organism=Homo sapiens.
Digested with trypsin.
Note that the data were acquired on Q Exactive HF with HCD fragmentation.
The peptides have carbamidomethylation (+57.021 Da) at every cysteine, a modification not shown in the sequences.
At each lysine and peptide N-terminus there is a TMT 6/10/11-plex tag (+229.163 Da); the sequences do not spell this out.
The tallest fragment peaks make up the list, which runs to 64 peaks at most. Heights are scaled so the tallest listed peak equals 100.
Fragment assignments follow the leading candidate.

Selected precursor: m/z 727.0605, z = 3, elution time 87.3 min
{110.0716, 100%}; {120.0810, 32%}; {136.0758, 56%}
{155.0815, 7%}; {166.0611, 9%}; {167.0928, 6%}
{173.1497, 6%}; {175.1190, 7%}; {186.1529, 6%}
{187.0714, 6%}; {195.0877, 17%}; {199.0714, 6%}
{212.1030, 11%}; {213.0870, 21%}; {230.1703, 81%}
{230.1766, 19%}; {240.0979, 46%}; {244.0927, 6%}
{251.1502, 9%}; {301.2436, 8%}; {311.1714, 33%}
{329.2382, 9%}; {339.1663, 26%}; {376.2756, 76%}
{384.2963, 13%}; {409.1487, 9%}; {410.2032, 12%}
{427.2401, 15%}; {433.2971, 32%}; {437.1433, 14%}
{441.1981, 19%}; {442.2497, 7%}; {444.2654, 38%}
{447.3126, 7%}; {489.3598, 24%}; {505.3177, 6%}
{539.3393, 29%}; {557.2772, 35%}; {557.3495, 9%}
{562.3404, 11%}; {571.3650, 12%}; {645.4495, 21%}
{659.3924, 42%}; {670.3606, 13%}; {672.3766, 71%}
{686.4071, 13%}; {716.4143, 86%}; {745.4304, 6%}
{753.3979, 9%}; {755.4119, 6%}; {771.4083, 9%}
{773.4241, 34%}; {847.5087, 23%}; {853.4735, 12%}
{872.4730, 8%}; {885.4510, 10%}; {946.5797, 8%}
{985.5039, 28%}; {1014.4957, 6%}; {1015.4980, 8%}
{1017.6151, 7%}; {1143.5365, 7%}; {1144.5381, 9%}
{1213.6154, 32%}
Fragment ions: 376.2756 (y1) | 433.2971 (y2) | 562.3404 (y3) | 659.3924 (y4) | 716.4143 (y5) | 853.4735 (y6) | 427.2401 (y6^2) | 329.2382 (b1) | 444.2654 (b2) | 557.3495 (b3) | 672.3766 (b4) | 773.4241 (b5) | 985.5039 (b7) | 1213.6154 (b9) | 539.3393 (b3-H2O) | 755.4119 (b5-H2O) | 301.2436 (a1) | 745.4304 (a5) | 155.0815 (int(GP)) | 167.0928 (int(HG-CO)) | 187.0714 (int(EG)) | 195.0877 (int(HG)) | 213.0870 (int(PD)) | 251.1502 (int(IH)) | 441.1981 (int(PDID)) | 110.0716 (immonium H) | 230.1703 (whole tag)
Possible identities:
#1 VDIDTPDIDIHGPEGK	99%
Elemental formula: C90[13C]8H157N21[15N]2O32
Theoretical neutral mass: 2178.1574 Da
Error: +1.0 ppm
Cleavages seen: 13 of 15
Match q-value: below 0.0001
Protein match: Neuroblast differentiation-associated protein AHNAK (AHNAK, Q09666)
Residues: 4096-4111
Protein's organism: Homo sapiens
Measured neutral mass: 2178.160 Da
Order not fixed by the main ion series: P6-D7, I8-D9